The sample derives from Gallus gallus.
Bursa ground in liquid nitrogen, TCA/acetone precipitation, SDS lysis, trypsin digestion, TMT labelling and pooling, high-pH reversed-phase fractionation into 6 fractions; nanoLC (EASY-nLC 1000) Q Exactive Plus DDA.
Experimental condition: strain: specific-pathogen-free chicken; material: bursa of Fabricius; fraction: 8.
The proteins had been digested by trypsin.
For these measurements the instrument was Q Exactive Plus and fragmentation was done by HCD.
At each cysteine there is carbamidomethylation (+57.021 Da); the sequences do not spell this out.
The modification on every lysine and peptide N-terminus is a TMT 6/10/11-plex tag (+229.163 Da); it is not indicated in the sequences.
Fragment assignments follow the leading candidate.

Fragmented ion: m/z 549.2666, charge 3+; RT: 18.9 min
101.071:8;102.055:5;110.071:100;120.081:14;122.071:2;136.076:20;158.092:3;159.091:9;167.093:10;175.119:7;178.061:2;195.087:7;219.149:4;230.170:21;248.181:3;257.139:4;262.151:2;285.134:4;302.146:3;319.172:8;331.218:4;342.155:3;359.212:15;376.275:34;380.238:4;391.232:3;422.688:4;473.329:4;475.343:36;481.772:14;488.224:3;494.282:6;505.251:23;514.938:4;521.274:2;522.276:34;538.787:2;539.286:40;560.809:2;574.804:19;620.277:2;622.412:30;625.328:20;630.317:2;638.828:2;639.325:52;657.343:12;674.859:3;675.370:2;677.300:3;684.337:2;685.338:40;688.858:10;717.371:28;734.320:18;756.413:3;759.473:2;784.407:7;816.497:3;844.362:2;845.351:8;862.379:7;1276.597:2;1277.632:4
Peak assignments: b3 = 685.338, b2 = 522.276, y4 = 505.251, cleaved tag = 230.170, imm(Y) = 136.076, y7 = 734.320, b1 = 359.212, a3 = 657.343, imm(W) = 159.091, y3 = 319.172, imm(Q) = 101.071, y8-NH3 = 845.351, b4 = 784.407, y1 = 175.119, y8 = 862.379, a2 = 494.282, imm(E) = 102.055, a1 = 331.218, y8-H2O^2+ = 422.688, y6 = 677.300, y1-NH3 = 158.092, y3-NH3 = 302.146, y4-NH3 = 488.224, a4 = 756.413, y8-H2O = 844.362, y5 = 620.277, y2 = 262.151
Proposed peptides:
1. EYYVQGGDWGSR [confident]
Modifications: only the fixed ones; Mass error: +2.7 ppm; Share of listed intensity explained: 36%; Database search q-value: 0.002; Protein: Epoxide hydrolase 1 (EPHX1L, E1C7F4); Protein positions: 248-259; Organism: Gallus gallus; Observed mass: 1644.778 Da; Residues whose order the peaks leave open: none